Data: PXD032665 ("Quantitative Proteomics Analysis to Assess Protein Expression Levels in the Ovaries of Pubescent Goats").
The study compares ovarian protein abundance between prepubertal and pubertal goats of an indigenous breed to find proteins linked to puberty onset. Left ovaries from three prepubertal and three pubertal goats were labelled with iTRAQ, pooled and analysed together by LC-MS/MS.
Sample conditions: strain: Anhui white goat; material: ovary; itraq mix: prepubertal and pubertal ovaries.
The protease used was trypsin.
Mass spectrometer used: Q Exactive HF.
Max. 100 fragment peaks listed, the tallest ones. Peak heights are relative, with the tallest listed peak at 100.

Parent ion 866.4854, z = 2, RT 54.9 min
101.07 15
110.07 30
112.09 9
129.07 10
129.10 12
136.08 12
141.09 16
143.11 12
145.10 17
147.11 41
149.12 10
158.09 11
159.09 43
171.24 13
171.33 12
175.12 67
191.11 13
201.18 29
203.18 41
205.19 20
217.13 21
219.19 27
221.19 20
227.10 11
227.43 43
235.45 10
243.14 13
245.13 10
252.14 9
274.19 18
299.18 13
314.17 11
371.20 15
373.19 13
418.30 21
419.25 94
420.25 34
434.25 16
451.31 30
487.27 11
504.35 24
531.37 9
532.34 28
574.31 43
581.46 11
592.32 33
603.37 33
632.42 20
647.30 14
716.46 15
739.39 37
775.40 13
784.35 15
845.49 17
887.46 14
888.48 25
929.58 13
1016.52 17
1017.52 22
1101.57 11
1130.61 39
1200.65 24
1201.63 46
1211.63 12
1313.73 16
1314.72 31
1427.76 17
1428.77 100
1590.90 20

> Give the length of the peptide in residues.
The peptide is 12 residues long.

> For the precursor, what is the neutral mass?
(m/z − 1.00728) × 2 = 1730.956 Da.

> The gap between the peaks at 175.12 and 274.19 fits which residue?
The step is 99.07; valine (V) has residue mass 99.07 and matches it.

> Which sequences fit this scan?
{"(+304.21)-NLAIELAEWNVR": "almost certain, 99%"}

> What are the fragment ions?
Imm-R-NH3	112.09
y_1-NH3+	158.09
Imm-W	159.09
y_1+	175.12
y_2+	274.19
internal-AIE	314.17
y_3-NH3+	371.20
b_1+	419.25
a_2+	504.35
b_2+	532.34
y_4+	574.31
y_10-NH3++	592.32
b_3+	603.37
b_4+	716.46
b_5+	845.49
y_7+	887.46
y_8+	1016.52
y_10+	1200.65
y_11+	1313.73

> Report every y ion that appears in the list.
y1, y2, y4, y7, y8, y10 and y11.

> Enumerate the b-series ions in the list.
b1, b2, b3, b4 and b5.

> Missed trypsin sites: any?
No site was missed.

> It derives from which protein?
Dehydrogenase/reductase SDR family member 4 (A0A8C2RDA6), residues 243 to 254; the same sequence is also encoded elsewhere (other genes: 6).